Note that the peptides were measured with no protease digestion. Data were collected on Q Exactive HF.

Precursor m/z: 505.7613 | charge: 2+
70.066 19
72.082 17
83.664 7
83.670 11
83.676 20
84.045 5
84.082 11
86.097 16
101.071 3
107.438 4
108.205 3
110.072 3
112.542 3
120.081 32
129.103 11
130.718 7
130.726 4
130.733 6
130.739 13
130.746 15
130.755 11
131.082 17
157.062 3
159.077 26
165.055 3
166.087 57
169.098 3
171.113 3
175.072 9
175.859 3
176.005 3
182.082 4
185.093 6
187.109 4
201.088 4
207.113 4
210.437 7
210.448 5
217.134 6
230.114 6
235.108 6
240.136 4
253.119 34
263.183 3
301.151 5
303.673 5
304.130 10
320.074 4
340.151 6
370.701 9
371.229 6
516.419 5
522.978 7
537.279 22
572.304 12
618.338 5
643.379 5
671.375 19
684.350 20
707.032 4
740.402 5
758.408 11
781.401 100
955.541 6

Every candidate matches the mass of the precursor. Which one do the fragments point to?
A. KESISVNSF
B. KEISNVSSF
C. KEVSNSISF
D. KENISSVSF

Answer: B

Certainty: 99%
Annotation: y1 166.087; y2 253.119; y3 340.151; b3 371.229; b5 572.304; b6 671.375; b7 758.408; y2-18 235.108; b2-18 240.136; b7-18 740.402; b7-18(2+) 370.701; a6 643.379; internal SNV 301.151; imm. V 72.082; imm. E-18 84.045; imm. K-17 84.082; imm. L/I 86.097; imm. F 120.081